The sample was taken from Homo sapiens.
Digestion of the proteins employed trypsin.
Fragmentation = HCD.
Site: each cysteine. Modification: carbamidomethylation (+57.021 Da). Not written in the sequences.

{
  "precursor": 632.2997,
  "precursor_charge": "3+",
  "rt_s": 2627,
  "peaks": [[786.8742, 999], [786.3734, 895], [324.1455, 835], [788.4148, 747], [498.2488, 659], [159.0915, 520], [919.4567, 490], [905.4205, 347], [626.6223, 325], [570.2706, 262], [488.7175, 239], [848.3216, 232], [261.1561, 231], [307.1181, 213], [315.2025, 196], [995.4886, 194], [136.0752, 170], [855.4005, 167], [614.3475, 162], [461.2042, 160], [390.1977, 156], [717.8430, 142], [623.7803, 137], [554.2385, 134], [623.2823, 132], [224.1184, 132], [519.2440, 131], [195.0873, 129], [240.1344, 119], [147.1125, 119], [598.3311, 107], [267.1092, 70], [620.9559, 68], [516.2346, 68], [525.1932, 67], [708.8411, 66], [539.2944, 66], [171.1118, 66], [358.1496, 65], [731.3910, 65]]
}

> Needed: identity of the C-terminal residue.
K (lysine).

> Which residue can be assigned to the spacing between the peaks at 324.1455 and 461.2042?
Gap of 137.0587 observed, consistent with residue mass 137.0589 for histidine (H).

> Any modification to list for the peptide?
Negative.

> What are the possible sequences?
WHHEEEKMGVLEEGGK, 0.99

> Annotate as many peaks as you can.
y1 147.1125, immonium W 159.0915, y3 261.1561, internal-HE 267.1092, b2 324.1455, y4 390.1977, b3 461.2042, b7²⁺ 488.7175, y5 519.2440, internal-HEEE 525.1932, b8²⁺ 554.2385, y15³⁺ 570.2706, b10-H2O²⁺ 623.2823, b10-H2O²⁺ isotope 623.7803, parent-NH3³⁺ 626.6223, y13-H2O²⁺ 708.8411, y13²⁺ 717.8430, y7 731.3910, y14²⁺ 786.3734, y14²⁺ isotope 786.8742, y8 788.4148, y9 919.4567